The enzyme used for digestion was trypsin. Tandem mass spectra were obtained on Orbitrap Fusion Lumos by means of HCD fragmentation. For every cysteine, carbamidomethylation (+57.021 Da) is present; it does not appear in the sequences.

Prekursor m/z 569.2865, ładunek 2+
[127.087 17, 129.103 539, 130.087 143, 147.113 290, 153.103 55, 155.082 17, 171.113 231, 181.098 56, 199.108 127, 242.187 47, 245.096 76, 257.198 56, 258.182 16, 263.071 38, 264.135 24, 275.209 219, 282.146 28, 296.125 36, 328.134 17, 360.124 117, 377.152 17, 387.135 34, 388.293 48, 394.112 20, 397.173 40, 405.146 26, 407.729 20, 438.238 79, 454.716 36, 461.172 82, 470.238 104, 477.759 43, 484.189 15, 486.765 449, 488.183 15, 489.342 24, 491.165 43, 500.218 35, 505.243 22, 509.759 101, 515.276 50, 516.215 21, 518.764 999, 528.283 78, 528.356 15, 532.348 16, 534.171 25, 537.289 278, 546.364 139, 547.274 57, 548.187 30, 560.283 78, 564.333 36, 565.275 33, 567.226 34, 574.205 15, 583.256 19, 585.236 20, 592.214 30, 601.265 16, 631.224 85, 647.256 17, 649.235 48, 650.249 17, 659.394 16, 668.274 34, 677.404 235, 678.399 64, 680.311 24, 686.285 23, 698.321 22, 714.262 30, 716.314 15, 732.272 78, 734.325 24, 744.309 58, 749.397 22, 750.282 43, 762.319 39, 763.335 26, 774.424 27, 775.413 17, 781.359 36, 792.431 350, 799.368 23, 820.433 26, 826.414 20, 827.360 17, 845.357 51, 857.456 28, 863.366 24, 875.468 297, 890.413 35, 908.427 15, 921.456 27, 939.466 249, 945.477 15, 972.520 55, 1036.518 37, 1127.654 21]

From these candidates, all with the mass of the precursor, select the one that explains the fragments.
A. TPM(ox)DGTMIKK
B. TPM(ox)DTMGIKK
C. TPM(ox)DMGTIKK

Selected: C, TPM(ox)DMGTIKK. Matched b and y ions by option: 13 for A, 13 for B and 17 for C.

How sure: very high
Peak identities: 147.113 -> y1, 275.209 -> y2, 388.293 -> y3, 489.342 -> y4, 546.364 -> y5, 677.404 -> y6, 792.431 -> y7, 939.466 -> y8, 470.238 -> y8^2, 1036.518 -> y9, 518.764 -> y9^2, 199.108 -> b2, 461.172 -> b4, 592.214 -> b5, 649.235 -> b6, 750.282 -> b7, 863.366 -> b8, 129.103 -> y1-18, 130.087 -> y1-17, 257.198 -> y2-18, 258.182 -> y2-17, 528.356 -> y5-18, 659.394 -> y6-18, 774.424 -> y7-18, 875.468 -> y8-64, 921.456 -> y8-18, 438.238 -> y8-64^2, 972.520 -> y9-64, 486.765 -> y9-64^2, 509.759 -> y9-18^2, 181.098 -> b2-18, 282.146 -> b3-64, 328.134 -> b3-18, 397.173 -> b4-64, 574.205 -> b5-18, 585.236 -> b6-64, 631.224 -> b6-18, 686.285 -> b7-64, 732.272 -> b7-18, 799.368 -> b8-64, 845.357 -> b8-18, 171.113 -> a2, 537.289 -> precursor-64^2, 560.283 -> precursor-18^2, 242.187 -> int. IK, 245.096 -> int. PM(ox), 263.071 -> int. M(ox)D, 360.124 -> int. PM(ox)D, 394.112 -> int. M(ox)DM, 405.146 -> int. DMGT, 491.165 -> int. PM(ox)DM, 548.187 -> int. PM(ox)DMG